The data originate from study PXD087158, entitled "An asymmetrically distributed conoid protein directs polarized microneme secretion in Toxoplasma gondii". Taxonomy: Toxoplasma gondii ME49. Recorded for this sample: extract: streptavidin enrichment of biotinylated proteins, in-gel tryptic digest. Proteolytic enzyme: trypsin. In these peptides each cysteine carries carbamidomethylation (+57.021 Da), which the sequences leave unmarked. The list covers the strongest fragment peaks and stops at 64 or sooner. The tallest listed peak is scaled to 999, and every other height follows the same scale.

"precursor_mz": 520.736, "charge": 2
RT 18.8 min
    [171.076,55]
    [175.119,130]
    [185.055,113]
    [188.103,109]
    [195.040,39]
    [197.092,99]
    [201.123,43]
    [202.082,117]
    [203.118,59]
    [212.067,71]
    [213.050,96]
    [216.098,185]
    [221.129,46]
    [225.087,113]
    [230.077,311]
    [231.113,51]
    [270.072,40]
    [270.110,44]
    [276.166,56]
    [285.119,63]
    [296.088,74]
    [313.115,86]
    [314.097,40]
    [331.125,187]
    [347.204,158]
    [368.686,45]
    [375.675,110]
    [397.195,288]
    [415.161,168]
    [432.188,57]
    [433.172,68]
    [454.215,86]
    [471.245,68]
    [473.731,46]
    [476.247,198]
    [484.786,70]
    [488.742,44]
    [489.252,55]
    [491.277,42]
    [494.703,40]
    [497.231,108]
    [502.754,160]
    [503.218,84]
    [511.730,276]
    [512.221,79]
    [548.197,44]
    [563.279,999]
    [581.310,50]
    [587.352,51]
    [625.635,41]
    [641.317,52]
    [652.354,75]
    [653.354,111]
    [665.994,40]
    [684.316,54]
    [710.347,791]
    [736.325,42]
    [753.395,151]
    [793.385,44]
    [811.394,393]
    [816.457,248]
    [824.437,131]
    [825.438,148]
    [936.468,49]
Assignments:
y1	175.119
int(NT-CO)	188.103
a2	202.082
b2-H2O	212.067
b2-NH3	213.050
int(NT)	216.098
b2	230.077
y2	276.166
b3-H2O	313.115
b3-NH3	314.097
b3	331.125
y3	347.204
y7-H2O²⁺	397.195
y8-H2O²⁺	454.215
y4	476.247
precursor-H2O²⁺	511.730
precursor-NH3²⁺	512.221
b5-NH3	548.197
y5	563.279
y6	710.347
y7-H2O	793.385
y7	811.394
ID: DNTFSEATR (99%)
Calculated monoisotopic mass: 1039.4571 Da
Explained intensity: 59%
Bond coverage: 7 of 8
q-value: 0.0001
Protein match: non-specific serine/threonine protein kinase (TGME49_253440, S8FAN7)
Taxon: Toxoplasma gondii
Residues the ladder does not order: D1-N2